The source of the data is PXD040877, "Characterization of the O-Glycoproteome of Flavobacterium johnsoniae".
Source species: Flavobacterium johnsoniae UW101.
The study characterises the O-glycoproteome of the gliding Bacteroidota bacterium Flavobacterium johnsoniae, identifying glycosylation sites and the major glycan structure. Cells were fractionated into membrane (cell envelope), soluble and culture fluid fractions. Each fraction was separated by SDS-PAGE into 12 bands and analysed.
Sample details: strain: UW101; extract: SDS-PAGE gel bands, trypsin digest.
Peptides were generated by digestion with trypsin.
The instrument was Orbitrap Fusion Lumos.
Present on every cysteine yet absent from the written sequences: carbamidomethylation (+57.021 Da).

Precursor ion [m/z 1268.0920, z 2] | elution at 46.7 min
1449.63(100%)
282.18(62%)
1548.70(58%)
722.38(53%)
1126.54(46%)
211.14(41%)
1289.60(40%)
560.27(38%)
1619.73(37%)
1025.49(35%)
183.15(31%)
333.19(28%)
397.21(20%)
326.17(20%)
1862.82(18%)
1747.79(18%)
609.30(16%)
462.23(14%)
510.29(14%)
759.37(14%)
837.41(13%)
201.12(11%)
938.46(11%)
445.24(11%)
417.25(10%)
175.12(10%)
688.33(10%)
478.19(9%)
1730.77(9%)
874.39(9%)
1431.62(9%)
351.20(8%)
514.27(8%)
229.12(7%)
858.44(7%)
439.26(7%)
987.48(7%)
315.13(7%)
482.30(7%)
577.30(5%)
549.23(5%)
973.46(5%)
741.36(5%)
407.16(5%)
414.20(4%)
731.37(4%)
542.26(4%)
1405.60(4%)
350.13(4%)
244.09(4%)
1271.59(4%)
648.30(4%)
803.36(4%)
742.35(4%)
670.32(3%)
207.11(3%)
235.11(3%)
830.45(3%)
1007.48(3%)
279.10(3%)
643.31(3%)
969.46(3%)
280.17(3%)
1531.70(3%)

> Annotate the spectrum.
175.12,y1 +R
333.19,y3 +GT
462.23,y4 +E
609.30,y5 +F
722.38,y6 +L
837.41,y7 +D
938.46,y8 +T
1025.49,y9 +S
1126.54,y10 +T
1289.60,y11 +Y
1449.63,y12 +C
1548.70,y13 +V
1619.73,y14 +A
1747.79,y15 +Q
874.39,y15++
1862.82,y16 +D
229.12,b2 +DI
326.17,b3 +P
439.26,b4 +L
510.29,b5 +A
987.48,b9
1007.48,y9-H2O
1271.59,y11-H2O
1431.62,y12-H2O
1730.77,y15-NH3
969.46,b9-H2O
201.12,a2
482.30,a5
183.15,int(IP-CO)
207.11,int(AY-CO)
211.14,int(IP)
235.11,int(AY)
244.09,int(DQ)
279.10,int(YD)
282.18,int(PLA)
315.13,int(DQA)
350.13,int(AYD)
407.16,int(YDQ)
414.20,int(DQAV)
445.24,int(PLAY)
478.19,int(AYDQ)
560.27,int(PLAYD)
688.33,int(PLAYDQ)

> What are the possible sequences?
DIPLAYDQAVCYTSTDLFEGTR - very high, 99%

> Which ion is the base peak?
The peak at m/z 1449.63 comes from y12, that is, the last 12 residues (CYTSTDLFEGTR), charge 1+.

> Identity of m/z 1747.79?
The peak at m/z 1747.79 comes from y15, that is, the last 15 residues (QAVCYTSTDLFEGTR), charge 1+.